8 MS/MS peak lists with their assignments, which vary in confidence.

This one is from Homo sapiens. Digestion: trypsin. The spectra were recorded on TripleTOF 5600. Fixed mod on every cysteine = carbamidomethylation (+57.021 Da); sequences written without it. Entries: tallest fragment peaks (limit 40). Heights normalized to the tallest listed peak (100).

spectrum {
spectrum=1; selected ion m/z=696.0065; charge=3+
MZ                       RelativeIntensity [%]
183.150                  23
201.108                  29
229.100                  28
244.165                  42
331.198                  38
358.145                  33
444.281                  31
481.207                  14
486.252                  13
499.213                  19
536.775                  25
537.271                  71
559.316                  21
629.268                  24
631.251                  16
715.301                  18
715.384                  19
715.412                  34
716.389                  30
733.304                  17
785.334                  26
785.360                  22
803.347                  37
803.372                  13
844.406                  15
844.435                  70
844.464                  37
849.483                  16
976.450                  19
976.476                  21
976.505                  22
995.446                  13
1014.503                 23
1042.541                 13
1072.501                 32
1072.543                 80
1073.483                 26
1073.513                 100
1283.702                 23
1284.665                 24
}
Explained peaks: no ion series assigned
Best hit: not identified

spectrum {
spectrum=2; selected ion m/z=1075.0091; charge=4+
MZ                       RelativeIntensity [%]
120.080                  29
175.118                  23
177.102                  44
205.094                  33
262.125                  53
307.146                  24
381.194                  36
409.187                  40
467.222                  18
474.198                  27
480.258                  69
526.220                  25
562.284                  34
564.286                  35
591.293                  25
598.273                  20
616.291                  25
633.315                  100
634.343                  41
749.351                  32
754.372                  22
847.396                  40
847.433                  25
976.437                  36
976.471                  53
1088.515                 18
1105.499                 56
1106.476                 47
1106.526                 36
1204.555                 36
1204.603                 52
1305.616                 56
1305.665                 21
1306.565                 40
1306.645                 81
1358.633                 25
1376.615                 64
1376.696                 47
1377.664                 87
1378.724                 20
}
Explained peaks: no ion series assigned
Best hit: unidentified

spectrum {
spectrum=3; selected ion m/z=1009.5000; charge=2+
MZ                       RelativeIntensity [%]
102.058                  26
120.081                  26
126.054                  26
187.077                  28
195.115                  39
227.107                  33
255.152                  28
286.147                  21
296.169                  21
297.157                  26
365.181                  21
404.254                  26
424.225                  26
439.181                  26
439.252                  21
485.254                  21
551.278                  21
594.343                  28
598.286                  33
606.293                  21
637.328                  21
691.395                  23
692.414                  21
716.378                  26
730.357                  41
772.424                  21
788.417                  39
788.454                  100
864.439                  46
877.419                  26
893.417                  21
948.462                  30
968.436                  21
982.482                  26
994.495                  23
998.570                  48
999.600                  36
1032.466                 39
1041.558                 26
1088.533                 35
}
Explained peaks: no ion series assigned
Best hit: no peptide assigned

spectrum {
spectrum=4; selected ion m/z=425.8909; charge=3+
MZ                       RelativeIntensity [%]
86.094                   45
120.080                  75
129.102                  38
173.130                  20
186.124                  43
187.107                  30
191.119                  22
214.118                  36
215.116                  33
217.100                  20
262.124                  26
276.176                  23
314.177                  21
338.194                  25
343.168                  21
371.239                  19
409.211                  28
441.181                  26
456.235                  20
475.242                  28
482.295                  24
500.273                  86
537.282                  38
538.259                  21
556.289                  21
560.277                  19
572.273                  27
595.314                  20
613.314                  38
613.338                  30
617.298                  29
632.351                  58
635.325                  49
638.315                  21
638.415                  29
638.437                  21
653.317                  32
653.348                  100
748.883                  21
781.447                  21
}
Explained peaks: no ion series assigned
Best hit: none found

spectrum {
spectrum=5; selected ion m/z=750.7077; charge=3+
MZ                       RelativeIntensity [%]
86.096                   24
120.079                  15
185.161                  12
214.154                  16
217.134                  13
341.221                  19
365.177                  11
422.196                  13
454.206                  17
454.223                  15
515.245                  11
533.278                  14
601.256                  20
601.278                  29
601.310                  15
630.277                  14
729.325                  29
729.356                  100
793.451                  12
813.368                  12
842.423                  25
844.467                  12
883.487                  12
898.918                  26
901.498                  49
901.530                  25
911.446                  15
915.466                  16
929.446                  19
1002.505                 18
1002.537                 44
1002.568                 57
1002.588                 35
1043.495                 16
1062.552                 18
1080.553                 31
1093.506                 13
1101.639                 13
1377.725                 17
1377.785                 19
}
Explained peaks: y8 1093.506; y14++ 898.918; b3 341.221; b8 915.466; b17-H2O++ 1043.495; a2 185.161; imm. L/I 86.096; imm. F 120.079
Best hit: IVQIPFCGEIDCEDWIKK (about even, 40%)

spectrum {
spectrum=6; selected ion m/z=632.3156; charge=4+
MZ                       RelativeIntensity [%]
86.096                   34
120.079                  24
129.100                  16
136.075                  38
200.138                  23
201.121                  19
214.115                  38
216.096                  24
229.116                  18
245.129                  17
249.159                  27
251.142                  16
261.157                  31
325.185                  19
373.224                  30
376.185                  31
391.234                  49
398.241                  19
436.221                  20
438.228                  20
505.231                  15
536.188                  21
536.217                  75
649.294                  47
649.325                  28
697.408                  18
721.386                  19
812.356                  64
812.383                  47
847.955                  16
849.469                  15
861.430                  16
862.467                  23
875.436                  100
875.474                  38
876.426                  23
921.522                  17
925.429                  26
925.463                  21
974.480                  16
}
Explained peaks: no ion series assigned
Best hit: unknown

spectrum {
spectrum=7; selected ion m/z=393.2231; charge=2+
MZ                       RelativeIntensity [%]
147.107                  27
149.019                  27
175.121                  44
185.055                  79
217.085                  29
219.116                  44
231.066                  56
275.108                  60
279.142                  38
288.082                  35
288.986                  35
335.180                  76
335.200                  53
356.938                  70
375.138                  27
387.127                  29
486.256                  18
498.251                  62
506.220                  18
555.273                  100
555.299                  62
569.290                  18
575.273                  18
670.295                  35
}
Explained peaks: y1 175.121; b2 219.116; b5 498.251
Best hit: AFHAALR (less likely, 25%)

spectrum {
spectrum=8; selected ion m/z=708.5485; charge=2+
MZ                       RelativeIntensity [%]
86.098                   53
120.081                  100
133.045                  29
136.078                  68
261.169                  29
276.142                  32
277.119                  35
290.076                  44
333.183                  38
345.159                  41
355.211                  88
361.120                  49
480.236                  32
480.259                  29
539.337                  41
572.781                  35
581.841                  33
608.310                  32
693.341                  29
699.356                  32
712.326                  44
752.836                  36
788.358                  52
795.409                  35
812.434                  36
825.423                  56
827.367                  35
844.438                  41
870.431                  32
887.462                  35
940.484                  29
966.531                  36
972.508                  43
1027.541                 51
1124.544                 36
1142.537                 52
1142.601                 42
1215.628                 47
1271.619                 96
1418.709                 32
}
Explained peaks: no ion series assigned
Best hit: no confident match